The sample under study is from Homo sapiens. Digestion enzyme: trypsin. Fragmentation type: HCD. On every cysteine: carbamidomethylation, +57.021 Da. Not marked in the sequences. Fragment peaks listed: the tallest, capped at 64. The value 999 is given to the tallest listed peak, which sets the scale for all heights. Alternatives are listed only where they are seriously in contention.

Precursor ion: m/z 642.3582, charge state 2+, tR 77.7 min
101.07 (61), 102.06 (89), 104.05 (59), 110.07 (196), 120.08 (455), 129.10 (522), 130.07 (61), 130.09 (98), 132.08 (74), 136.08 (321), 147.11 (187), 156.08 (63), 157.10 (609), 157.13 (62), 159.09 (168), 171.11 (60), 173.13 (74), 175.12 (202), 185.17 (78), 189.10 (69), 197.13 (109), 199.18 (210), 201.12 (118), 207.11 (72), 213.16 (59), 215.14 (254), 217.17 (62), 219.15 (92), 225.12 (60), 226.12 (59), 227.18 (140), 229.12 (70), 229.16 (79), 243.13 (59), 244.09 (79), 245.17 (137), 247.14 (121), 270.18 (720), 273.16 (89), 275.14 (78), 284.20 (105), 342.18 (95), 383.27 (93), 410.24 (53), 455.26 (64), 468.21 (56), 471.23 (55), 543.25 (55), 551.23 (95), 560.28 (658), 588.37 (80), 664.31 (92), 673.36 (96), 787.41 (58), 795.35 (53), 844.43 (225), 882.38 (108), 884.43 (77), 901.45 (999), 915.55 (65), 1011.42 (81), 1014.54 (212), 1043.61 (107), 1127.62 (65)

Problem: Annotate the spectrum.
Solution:
| m/z | ion |
|---|---|
| 175.12 | y_1 +R |
| 560.28 | y_6 |
| 673.36 | y_7 +L |
| 787.41 | y_8 +N |
| 844.43 | y_9 +G |
| 901.45 | y_10 +G |
| 1014.54 | y_11 +I |
| 1127.62 | y_12 +L |
| 157.10 | b_1 +[Carbamyl]-I |
| 270.18 | b_2 +L |
| 383.27 | b_3 +I |
| 543.25 | y_6-NH3 |
| 884.43 | y_10-NH3 |
| 129.10 | a_1 |
| 171.11 | int(IG) |
| 199.18 | int(LI-CO) |
| 227.18 | int(LI) |
| 284.20 | int(LIG) |
| 342.18 | int(IGGN) |

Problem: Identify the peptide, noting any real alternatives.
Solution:
1) [Carbamyl]-ILIGGNLPGSSGR (very high)